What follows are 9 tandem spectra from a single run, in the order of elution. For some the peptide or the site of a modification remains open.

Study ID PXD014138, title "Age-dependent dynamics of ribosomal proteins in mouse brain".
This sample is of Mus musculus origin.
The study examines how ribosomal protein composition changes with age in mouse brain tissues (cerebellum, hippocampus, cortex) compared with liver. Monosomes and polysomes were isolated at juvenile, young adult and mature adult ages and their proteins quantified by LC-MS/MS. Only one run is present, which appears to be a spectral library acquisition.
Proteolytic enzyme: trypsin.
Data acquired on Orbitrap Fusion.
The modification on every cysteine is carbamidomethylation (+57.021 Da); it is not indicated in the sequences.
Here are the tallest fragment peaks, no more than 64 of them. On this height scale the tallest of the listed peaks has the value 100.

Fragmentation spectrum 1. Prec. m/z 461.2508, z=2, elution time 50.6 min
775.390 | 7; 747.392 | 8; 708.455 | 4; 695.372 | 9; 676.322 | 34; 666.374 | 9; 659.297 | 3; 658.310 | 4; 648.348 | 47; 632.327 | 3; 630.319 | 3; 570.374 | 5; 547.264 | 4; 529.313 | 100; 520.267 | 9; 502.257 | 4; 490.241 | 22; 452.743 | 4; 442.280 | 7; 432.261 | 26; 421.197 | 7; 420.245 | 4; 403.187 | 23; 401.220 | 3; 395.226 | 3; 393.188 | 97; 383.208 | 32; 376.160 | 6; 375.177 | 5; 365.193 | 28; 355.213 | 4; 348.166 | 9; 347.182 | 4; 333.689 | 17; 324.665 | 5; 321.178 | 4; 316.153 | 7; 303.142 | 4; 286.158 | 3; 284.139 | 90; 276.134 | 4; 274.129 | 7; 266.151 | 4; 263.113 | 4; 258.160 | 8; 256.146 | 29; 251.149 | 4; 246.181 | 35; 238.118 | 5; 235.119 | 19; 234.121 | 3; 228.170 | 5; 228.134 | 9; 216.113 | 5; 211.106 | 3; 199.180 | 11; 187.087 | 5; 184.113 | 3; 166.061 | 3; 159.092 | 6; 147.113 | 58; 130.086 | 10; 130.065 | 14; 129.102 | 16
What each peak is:
129.102	y1-H2O
130.086	y1-NH3
147.113	y1
159.092	imm. W
228.134	a2
228.170	y2-H2O
235.119	int HP
238.118	b2-H2O
246.181	y2
251.149	int IH
256.146	int PW-CO
284.139	int PW
333.689	y5++
365.193	a3
375.177	b3-H2O
376.160	b3-NH3
383.208	int PWV
393.188	b3
421.197	int HPW
432.261	y3
490.241	b4
520.267	int HPWV
529.313	y4
658.310	b5-H2O
659.297	b5-NH3
666.374	y5
676.322	b5
747.392	a6
775.390	b6
Ranked matches:
#1 (fo)-NIHPWVK, 85%
Elemental formula: C44H64N12O10
Precursor mass error: +0.2 ppm
Intensity explained: 75%
Backbone bonds with an ion: 5 of 6
Observed mass: 920.487 Da
Order not shown by the fragments: N1-I2

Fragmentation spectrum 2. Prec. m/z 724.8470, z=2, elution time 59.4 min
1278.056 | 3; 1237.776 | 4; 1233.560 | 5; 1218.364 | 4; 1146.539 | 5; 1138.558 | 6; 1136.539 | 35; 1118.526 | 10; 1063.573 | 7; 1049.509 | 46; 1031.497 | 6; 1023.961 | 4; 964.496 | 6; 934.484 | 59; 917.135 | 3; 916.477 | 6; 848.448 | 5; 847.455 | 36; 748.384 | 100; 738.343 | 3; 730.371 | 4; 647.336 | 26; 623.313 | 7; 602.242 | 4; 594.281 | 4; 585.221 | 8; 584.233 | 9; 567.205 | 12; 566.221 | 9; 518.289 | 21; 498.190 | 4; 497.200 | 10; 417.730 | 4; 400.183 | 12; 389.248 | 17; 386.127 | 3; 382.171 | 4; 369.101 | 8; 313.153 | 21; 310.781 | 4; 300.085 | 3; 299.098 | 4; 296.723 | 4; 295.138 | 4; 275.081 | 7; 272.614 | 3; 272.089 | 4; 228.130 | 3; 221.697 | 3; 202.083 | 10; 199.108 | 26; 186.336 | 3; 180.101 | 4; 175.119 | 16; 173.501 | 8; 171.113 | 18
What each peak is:
171.113	a2
175.119	y1
199.108	b2
202.083	int NS
295.138	b3-H2O
313.153	b3
382.171	b4-H2O
389.248	y3
400.183	b4
497.200	b5-H2O
518.289	y4
584.233	b6-H2O
585.221	b6-NH3
602.242	b6
647.336	y5
730.371	y6-H2O
748.384	y6
847.455	y7
916.477	y8-H2O
934.484	y8
1031.497	y9-H2O
1049.509	y9
1118.526	y10-H2O
1136.539	y10
1233.560	y11-NH3
Ranked matches:
#1 (fo)-GLNSDSVTEETLR, 90%
Elemental formula: C58H97N17O26
Precursor mass error: +0.3 ppm
Intensity explained: 77%
Backbone bonds with an ion: 10 of 12
Observed mass: 1447.679 Da
Order not shown by the fragments: G1-L2, T11-L12

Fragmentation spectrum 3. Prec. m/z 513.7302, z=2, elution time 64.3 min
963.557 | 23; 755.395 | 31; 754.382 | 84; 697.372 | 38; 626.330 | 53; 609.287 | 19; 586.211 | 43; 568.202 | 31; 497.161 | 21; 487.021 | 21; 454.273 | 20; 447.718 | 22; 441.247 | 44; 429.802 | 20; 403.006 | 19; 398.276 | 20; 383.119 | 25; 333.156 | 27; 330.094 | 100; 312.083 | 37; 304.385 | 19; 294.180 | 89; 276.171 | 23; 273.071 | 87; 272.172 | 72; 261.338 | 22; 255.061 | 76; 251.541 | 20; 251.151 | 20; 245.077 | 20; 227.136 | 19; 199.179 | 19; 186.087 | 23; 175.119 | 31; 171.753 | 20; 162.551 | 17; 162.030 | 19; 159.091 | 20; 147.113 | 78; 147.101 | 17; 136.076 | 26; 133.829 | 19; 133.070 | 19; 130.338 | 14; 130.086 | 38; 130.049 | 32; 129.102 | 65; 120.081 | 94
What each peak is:
120.081	imm. F
129.102	y1-H2O
130.086	y1-NH3
147.113	y1
186.087	int AN
245.077	a2
255.061	b2-H2O
273.071	b2
276.171	y2-H2O
294.180	y2
312.083	b3-H2O
330.094	b3
333.156	int NAF
383.119	b4-H2O
441.247	y3
497.161	b5-H2O
568.202	b6-H2O
586.211	b6
626.330	y5
697.372	y6
754.382	y7
Ranked matches:
#1 (fo)-DEGANAFFK, 90%
Elemental formula: C46H63N11O16
Precursor mass error: +0.4 ppm
Intensity explained: 64%
Backbone bonds with an ion: 6 of 8
Observed mass: 1025.446 Da
Order not shown by the fragments: D1-E2, N5-A6

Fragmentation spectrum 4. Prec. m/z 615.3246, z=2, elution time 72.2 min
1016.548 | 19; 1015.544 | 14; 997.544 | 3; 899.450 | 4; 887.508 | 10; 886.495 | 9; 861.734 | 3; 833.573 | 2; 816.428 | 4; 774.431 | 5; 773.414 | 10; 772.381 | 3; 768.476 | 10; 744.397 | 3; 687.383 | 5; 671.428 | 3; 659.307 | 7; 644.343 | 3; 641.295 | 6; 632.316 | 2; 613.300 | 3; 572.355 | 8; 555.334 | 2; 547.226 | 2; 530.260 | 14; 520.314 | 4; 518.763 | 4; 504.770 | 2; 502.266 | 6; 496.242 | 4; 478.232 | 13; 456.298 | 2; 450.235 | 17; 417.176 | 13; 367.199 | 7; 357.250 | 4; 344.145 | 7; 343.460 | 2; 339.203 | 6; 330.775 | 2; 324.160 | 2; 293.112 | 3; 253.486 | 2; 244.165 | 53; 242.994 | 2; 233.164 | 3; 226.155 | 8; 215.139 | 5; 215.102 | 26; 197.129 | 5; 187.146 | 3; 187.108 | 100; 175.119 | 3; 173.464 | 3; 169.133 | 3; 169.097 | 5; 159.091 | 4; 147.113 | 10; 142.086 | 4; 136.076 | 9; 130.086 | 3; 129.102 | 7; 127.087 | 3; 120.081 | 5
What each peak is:
129.102	y1-H2O
130.086	y1-NH3
136.076	imm. Y
147.113	y1
187.108	a2
215.102	b2
226.155	y2-H2O
244.165	y2
344.145	b3
357.250	y3
367.199	int LN(-nh3)GV
417.176	int N(-nh3)GVY
520.314	y4
773.414	y7
886.495	y8
1015.544	y9
Ranked matches:
#1 DVELN(-nh3)GVYIPK, 70%
Observed mass: 1228.635 Da

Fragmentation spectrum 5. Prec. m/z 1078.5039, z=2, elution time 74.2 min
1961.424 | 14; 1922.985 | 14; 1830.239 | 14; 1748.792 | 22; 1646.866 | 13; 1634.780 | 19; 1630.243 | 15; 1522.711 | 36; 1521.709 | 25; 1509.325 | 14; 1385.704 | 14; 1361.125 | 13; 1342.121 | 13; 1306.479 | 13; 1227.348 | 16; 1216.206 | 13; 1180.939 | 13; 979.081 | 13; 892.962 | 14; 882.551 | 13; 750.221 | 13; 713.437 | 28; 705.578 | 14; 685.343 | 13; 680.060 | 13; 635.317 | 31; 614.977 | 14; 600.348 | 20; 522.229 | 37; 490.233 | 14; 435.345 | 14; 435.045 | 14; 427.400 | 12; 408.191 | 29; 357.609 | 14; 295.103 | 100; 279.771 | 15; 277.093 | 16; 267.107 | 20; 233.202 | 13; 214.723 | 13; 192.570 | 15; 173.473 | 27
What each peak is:
267.107	a2
277.093	b2-H2O
295.103	b2
408.191	b3
522.229	b4
600.348	y6
635.317	b5
713.437	y7
1521.709	y14
1522.711	y14 M+1
1634.780	y15
1748.792	y16
Ranked matches:
#1 (fo)-EHINLGCDVDFDIAGPSIR, 40%
Observed mass: 2154.993 Da

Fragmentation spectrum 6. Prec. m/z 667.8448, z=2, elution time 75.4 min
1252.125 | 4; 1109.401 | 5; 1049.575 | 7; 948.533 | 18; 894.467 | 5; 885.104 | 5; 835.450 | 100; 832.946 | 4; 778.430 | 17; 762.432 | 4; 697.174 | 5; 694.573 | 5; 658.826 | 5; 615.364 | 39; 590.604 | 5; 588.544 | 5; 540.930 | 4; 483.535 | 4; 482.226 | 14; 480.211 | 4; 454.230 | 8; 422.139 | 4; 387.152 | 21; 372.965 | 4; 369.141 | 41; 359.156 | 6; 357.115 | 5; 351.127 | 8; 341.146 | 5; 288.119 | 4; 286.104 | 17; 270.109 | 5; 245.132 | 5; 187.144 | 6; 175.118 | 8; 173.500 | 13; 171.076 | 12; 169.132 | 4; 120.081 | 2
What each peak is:
171.076	b2
175.118	y1
245.132	int MI
270.109	int ADT-H2O
286.104	b3
288.119	int ADT
359.156	a4
369.141	b4-H2O
387.152	b4
482.226	b5-H2O
615.364	y5
778.430	y6
835.450	y7
948.533	y8
1049.575	y9
Ranked matches:
#1 (fo)-AADTIGYPVMIR, 90%
Elemental formula: C59H95N15O18S
Precursor mass error: +3.8 ppm
Intensity explained: 72%
Backbone bonds with an ion: 7 of 11
Observed mass: 1333.675 Da
Order not shown by the fragments: A1-A2, P8-I11

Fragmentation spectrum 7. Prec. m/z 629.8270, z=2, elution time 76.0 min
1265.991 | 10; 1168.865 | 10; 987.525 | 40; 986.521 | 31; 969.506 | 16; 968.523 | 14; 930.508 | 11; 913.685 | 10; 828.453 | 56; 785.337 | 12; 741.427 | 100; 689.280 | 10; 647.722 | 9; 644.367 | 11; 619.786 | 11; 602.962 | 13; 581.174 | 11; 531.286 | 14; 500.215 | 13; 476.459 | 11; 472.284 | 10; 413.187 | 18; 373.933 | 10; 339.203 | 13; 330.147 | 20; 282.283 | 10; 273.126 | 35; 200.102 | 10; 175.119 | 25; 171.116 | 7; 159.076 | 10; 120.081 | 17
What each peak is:
159.076	int GT
175.119	y1
273.126	b2
330.147	b3
339.203	int PLQ
413.187	b4-H2O
500.215	b5-H2O
531.286	y4
644.367	y5
741.427	y6
828.453	y7
968.523	y9-H2O
969.506	b9
986.521	y9
Ranked matches:
#1 (fo)-IMGTSPLQIDR, 85%
Elemental formula: C53H91N15O18S
Precursor mass error: +0.6 ppm
Intensity explained: 63%
Backbone bonds with an ion: 8 of 10
Observed mass: 1257.639 Da
Order not shown by the fragments: I1-M2, Q8-I9

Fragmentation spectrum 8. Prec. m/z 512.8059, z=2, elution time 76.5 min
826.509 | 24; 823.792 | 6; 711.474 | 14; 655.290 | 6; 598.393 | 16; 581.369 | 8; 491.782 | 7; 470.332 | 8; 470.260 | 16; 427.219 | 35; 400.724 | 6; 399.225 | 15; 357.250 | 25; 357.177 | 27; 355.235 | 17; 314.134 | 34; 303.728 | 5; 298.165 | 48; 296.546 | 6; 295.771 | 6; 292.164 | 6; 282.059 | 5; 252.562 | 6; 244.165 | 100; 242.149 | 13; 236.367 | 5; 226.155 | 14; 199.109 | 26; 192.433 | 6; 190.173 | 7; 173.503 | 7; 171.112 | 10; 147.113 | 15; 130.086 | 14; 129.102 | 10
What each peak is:
129.102	y1-H2O
130.086	y1-NH3
147.113	y1
171.112	a2
199.109	b2
226.155	y2-H2O
242.149	int LQ
244.165	y2
314.134	b3
355.235	int LQI
357.177	int DLQ
357.250	y3
399.225	a4
427.219	b4
470.260	int DLQI
470.332	y4
581.369	y5-NH3
598.393	y5
711.474	y6
826.509	y7
Ranked matches:
#1 (fo)-AVDLQILPK, 90%
Elemental formula: C47H81N11O14
Precursor mass error: +0.8 ppm
Intensity explained: 77%
Backbone bonds with an ion: 7 of 8
Observed mass: 1023.597 Da
Order not shown by the fragments: A1-V2

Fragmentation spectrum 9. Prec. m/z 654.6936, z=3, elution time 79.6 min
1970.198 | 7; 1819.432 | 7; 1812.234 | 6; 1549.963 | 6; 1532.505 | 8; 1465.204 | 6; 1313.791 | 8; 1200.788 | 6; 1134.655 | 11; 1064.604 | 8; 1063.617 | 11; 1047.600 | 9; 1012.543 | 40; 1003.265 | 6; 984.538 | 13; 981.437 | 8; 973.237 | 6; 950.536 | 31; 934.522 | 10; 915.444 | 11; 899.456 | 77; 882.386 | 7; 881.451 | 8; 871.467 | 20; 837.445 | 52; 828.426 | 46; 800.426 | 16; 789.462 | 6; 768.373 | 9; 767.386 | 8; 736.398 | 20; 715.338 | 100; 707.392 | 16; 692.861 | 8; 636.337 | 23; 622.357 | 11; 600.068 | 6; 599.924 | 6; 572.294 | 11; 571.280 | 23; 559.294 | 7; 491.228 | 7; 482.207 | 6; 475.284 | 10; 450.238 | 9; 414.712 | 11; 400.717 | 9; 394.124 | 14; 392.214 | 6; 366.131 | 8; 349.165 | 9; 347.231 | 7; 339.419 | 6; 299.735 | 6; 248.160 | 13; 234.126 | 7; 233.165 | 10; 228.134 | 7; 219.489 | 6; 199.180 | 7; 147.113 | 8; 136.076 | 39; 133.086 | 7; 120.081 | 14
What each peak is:
120.081	imm. F
147.113	y1
228.134	int QV
248.160	y2
347.231	y3
349.165	b7-H2O++
414.712	b8++
450.238	b9++
475.284	y4
491.228	int TNFQ
571.280	b5
622.357	y5
715.338	b7
736.398	y6
800.426	a8
828.426	b8
837.445	y7
871.467	a9
881.451	b9-H2O
899.456	b9
950.536	y8
1012.543	b10
1063.617	y9
1134.655	y10
Ranked matches:
#1 (fo)-RTAVDSGIALLTNFQVTK, 55%
#2 RT(fo)AVDSGIALLTNFQVTK, 15%
The peaks do not settle the modification site.
Observed mass: 1961.059 Da